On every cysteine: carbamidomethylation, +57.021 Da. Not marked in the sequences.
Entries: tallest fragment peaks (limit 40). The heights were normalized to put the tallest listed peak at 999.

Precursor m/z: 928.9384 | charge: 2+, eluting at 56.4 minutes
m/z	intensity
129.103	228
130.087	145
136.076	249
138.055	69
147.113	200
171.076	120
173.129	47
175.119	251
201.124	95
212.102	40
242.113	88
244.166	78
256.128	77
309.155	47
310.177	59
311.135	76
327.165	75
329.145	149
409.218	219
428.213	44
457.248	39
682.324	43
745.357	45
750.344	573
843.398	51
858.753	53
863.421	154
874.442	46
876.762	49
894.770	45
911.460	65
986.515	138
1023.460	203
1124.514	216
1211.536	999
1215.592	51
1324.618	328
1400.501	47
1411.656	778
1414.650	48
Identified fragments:
175.119 y1 +R
409.218 y3 +YA
750.344 y6 +PED
863.421 y7 +L
1023.460 y8 +C
1124.514 y9 +T
1211.536 y10 +S
1324.618 y11 +L
1411.656 y12 +S
171.076 b2-H2O
242.113 b3-H2O
329.145 b4-H2O
428.213 b5-H2O
173.129 int SL-CO
201.124 int SL
136.076 imm Y
Putative peptide: TSASVSLSTCLPEDYAR
Conf.: high
Could also be: none found
Modifications: only the fixed ones
Molecular formula: C77H125N21O30S
Observed mass: 1855.862 Da

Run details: The sample originates from Ovis aries. The sample: material: primary lymphatic muscle cells (cultured); medium: DMEM high glucose with 10% fetal bovine serum; pooling: cells pooled from three sheep by leg of origin. Digest: trypsin. Instrument of acquisition: Q Exactive.